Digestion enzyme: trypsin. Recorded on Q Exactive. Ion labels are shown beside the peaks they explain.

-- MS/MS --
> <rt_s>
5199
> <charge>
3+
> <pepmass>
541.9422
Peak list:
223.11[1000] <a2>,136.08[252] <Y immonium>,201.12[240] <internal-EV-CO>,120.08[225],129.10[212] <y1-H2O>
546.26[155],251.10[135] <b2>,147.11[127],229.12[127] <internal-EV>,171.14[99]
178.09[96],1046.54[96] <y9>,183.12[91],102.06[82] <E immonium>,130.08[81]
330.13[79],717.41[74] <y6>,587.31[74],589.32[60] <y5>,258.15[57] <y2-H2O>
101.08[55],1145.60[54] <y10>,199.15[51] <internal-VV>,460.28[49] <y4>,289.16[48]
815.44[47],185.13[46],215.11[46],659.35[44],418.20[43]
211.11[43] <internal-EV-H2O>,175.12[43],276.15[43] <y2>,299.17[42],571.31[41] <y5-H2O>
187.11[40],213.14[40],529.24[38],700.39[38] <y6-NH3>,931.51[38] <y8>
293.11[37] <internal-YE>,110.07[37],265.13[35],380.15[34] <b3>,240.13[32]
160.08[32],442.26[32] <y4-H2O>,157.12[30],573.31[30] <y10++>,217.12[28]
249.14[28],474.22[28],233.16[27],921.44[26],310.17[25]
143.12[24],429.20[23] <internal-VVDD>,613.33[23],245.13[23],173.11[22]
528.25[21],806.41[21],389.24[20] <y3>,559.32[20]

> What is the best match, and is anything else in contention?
{"SYEVVDDVKEALEK": "99%"}
Further peaks fit a co-eluting peptide: TKEDIIDFIQENR (3+, m/z 540.95): 289.16 is y2, 418.20 is y3, 474.22 is b4, 546.26 is y4, 659.35 is y5, 806.41 is y6, 921.44 is y7